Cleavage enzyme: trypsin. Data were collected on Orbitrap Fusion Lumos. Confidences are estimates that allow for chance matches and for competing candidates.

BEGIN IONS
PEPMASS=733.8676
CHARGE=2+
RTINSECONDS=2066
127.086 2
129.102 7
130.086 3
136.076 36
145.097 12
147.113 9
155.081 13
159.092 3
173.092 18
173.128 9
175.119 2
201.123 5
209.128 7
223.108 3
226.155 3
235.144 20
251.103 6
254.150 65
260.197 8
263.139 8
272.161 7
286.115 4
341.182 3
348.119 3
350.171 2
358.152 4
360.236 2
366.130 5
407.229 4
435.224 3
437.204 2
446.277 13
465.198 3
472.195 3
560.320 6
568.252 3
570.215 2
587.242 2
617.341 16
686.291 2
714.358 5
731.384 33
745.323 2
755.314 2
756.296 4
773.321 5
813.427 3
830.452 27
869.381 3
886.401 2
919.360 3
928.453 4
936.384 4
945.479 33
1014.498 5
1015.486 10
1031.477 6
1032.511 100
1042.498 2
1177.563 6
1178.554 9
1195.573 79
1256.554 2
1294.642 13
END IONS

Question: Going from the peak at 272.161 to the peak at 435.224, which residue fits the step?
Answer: The match is tyrosine (Y): gap 163.063, residue mass 163.063.

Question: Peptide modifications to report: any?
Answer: No reportable modification.

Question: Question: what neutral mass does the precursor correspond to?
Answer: 1465.721 Da, the result of (m/z minus 1.00728) times 2.

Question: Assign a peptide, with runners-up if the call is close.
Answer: ATVYSDVNGNWLK
Conf.: confident
Other contenders: none in contention

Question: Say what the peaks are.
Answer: {"147.11": "y(1)", "260.20": "y(2)", "446.28": "y(3)", "560.32": "y(4)", "617.34": "y(5)", "731.38": "y(6)", "830.45": "y(7)", "945.48": "y(8)", "1032.51": "y(9)", "1195.57": "y(10)", "1294.64": "y(11)", "173.09": "b(2)", "272.16": "b(3)", "435.22": "b(4)", "129.10": "y(1)-H2O", "130.09": "y(1)-NH3", "714.36": "y(6)-NH3", "813.43": "y(7)-NH3", "928.45": "y(8)-NH3", "1014.50": "y(9)-H2O", "1015.49": "y(9)-NH3", "1177.56": "y(10)-H2O", "1178.55": "y(10)-NH3", "155.08": "b(2)-H2O", "254.15": "b(3)-H2O", "145.10": "a(2)", "407.23": "a(4)", "173.13": "TV-CO internal", "201.12": "TV internal", "223.11": "YS-CO internal", "235.14": "VY-CO internal", "251.10": "YS internal", "263.14": "VY internal", "286.12": "NGN internal", "348.12": "YSD-H2O internal", "350.17": "VYS internal", "358.15": "GNW internal", "366.13": "YSD internal", "465.20": "VYSD internal", "472.20": "NGNW internal", "136.08": "imm Y", "159.09": "imm W"}